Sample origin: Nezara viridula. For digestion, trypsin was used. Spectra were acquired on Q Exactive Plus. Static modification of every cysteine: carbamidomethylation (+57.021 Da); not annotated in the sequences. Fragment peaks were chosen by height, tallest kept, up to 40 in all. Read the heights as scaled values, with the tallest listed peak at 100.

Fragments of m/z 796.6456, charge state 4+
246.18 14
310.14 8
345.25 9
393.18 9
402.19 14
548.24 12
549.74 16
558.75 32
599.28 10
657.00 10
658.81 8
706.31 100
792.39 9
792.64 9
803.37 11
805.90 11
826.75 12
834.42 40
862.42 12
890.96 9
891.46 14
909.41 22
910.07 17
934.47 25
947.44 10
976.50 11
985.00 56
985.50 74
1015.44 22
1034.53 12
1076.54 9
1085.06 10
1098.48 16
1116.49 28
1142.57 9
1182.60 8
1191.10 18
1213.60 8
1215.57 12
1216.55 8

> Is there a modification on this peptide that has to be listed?
No reportable modification.

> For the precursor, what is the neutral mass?
(m/z − 1.00728) × 4 = 3182.553 Da.

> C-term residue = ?
That is lysine (K).

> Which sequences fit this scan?
#1 RFEDTGPPDTVTSLGHFLHTCQNDIVVK | high

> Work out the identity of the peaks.
246.18  y2+
310.14  internal PPD
345.25  y3+
393.18  b7-H2O++
402.19  b7++
548.24  b4+
549.74  b10-H2O++
558.75  b10++
599.28  b11-H2O++
657.00  y17+++
658.81  b12++
706.31  b6+
792.39  prec-NH3++++
792.64  prec-NH3++++ isotope
803.37  b7+
805.90  y13++
826.75  y22+++
834.42  y14++
890.96  y15++
891.46  y15++ isotope
909.41  b24+++
934.47  y16++
985.00  y17++
985.50  y17++ isotope
1015.44  b9+
1034.53  y18++
1076.54  y9+
1085.06  y19++
1098.48  b10-H2O+
1116.49  b10+
1142.57  y20++
1191.10  y21++
1213.60  y10+
1215.57  b11+

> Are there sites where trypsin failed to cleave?
No cut occurred after R1, so the count is 1.

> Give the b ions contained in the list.
b4, b6, b7, b9, b10, b11, b12 and b24.